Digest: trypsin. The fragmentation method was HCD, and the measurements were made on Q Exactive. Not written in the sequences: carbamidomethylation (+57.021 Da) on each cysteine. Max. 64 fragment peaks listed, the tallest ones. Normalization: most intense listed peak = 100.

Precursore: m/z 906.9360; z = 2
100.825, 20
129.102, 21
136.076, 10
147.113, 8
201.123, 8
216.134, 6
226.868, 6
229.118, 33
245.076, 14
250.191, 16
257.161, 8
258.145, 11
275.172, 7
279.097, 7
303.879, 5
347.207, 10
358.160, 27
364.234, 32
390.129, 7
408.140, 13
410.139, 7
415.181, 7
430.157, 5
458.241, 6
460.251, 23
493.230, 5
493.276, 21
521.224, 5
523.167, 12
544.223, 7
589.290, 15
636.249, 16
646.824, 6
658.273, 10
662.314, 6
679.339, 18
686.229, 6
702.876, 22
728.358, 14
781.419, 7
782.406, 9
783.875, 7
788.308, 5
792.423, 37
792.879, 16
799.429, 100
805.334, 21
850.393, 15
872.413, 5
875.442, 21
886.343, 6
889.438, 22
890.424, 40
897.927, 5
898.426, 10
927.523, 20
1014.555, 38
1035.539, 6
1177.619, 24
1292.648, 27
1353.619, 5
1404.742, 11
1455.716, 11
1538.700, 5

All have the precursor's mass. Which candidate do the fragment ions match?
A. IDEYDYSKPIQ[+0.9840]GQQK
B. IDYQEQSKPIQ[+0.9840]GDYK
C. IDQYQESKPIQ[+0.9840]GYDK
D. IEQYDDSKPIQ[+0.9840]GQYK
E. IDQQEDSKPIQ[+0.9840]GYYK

Answer: A
b and y ions with a match: 21 for A, 4 for B, 4 for C, 2 for D and 4 for E.

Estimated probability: 0.99
Fragment assignments: 147.113 [y1], 275.172 [y2], 460.251 [y4], 589.290 [y5], 799.429 [y7], 927.523 [y8], 1014.555 [y9], 1177.619 [y10], 1292.648 [y11], 646.824 [y11^2], 1455.716 [y12], 728.358 [y12^2], 792.879 [y13^2], 850.393 [y14^2], 229.118 [b2], 358.160 [b3], 521.224 [b4], 636.249 [b5], 886.343 [b7], 1353.619 [b11], 1538.700 [b13], 129.102 [y1-18], 257.161 [y2-18], 258.145 [y2-17], 782.406 [y7-17], 783.875 [y13-18^2], 201.123 [a2], 493.230 [a4], 897.927 [p-18^2], 898.426 [p-17^2], 216.134 [internal-SK], 245.076 [internal-DE], 279.097 [internal-YD], 390.129 [internal-DEY-18], 408.140 [internal-DEY], 523.167 [internal-DEYD], 136.076 [imm(Y)]